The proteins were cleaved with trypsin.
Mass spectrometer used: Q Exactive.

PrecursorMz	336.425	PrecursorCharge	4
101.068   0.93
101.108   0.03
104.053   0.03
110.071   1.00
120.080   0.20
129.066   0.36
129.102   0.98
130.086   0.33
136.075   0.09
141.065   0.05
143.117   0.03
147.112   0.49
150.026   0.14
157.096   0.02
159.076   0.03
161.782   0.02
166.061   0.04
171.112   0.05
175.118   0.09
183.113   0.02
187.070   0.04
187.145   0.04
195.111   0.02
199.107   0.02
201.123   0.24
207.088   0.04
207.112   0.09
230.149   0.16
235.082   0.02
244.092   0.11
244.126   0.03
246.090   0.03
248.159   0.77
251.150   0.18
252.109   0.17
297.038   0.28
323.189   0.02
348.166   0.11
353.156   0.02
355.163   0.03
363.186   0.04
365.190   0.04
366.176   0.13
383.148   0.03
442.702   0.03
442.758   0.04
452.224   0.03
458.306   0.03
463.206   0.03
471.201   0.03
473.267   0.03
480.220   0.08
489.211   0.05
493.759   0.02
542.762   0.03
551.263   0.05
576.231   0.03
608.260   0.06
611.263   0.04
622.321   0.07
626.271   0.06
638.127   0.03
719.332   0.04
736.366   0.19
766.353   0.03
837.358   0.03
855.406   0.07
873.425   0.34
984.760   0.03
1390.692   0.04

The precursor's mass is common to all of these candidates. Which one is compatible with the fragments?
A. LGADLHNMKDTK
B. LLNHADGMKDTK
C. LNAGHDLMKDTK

Answer: A
Ion matches (b and y): 9 for A, 4 for B and 4 for C.

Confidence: 99%
Peak assignments: immonium K at 101.11, immonium M at 104.05, immonium H at 110.07, GA internal at 129.07, y1-H2O at 129.10, y1-NH3 at 130.09, a2 at 143.12, y1 at 147.11, AD-CO internal at 159.08, b2 at 171.11, AD internal at 187.07, y2-H2O at 230.15, GAD internal at 244.09, KD internal at 244.13, NM internal at 246.09, y2 at 248.16, LH internal at 251.15, HN internal at 252.11, y3 at 363.19, LHN internal at 365.19, DLH internal at 366.18, HNM internal at 383.15, y4-H2O at 473.27, DLHN internal at 480.22, NMKD internal at 489.21, y8++ at 493.76, y9-NH3++ at 542.76, y9++ at 551.26, y5 at 622.32, y6-NH3 at 719.33, y6 at 736.37, y7-H2O at 855.41, y7 at 873.43